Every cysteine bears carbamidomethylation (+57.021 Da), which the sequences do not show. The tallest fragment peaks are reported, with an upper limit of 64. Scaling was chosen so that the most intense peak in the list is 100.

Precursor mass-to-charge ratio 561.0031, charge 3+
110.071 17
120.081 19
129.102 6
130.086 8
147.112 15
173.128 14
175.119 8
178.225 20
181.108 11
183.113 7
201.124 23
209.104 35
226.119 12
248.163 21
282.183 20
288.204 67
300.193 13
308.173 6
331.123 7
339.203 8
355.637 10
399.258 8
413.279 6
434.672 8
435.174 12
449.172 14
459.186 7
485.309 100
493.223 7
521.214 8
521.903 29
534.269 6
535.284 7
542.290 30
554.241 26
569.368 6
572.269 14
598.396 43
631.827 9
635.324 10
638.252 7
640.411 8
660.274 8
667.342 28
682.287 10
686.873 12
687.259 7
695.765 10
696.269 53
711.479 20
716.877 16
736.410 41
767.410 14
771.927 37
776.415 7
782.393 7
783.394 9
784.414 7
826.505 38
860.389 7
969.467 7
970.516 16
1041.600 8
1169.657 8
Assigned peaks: y_1-H2O at 129.102, y_1-NH3 at 130.086, y_1 at 147.112, a_2 at 173.128, b_2-H2O at 183.113, b_2 at 201.124, b_3-H2O at 282.183, b_3 at 300.193, internal-IPQ at 339.203, b_4 at 399.258, internal-TVVL at 413.279, y_4 at 485.309, b_6 at 569.368, y_5 at 598.396, b_7 at 640.411, y_6 at 711.479, y_7 at 826.505, b_10 at 970.516, y_9 at 1041.600, y_11 at 1169.657
First choice: VTVVLGASQDIIPQLK [99%]
Modified residues: none | Elemental formula: C76H133N19O23 | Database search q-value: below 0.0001 | Observed mass: 1679.987 Da | Stretches of unproven order: V1-T2, S8-Q9, P13-L15

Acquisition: Protease used: trypsin. These are HCD spectra acquired on Orbitrap Fusion Lumos.